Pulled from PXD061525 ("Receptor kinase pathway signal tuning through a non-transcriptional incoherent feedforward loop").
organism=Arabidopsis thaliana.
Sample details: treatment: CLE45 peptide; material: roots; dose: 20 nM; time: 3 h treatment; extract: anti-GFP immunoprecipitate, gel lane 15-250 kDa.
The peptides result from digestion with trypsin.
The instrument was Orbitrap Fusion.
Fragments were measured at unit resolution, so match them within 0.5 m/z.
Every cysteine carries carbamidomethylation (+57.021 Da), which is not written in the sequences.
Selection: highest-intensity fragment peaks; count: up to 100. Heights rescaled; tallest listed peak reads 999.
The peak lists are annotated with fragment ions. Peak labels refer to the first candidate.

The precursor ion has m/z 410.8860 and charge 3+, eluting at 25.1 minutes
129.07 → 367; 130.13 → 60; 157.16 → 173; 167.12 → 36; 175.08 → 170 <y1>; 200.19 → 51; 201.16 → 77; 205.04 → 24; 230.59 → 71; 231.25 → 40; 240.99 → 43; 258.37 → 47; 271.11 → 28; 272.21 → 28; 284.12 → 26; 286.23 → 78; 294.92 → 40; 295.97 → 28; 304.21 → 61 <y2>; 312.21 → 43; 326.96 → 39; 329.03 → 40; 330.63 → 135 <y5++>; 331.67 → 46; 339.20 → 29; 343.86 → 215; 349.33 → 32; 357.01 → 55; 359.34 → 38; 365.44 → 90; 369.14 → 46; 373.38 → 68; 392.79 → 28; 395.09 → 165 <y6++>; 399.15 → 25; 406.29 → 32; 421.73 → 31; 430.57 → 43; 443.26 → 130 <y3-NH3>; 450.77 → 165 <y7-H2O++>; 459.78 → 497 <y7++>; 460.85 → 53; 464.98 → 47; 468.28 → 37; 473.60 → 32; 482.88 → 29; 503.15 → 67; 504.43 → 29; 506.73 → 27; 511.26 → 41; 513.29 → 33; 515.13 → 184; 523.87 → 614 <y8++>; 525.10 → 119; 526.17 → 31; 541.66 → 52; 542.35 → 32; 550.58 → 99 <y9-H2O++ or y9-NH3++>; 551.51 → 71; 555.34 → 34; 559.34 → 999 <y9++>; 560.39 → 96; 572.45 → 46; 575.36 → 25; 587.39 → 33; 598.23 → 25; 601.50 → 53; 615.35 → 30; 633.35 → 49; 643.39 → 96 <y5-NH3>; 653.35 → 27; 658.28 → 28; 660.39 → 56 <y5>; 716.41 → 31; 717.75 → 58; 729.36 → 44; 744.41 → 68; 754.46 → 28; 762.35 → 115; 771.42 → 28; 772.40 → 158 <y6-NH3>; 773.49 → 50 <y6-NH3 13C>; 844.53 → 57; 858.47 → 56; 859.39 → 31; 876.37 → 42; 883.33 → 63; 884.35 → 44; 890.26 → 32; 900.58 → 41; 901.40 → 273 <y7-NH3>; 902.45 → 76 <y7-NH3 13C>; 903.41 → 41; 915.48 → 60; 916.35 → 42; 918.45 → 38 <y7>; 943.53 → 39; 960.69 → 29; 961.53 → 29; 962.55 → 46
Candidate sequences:
* LAKEEAERER (0.99)
Mods: none | Calculated monoisotopic mass: 1229.6364 Da | Mass error: -0.2 ppm | Bonds covered: 7 of 9 | Observed mass: 1229.636 Da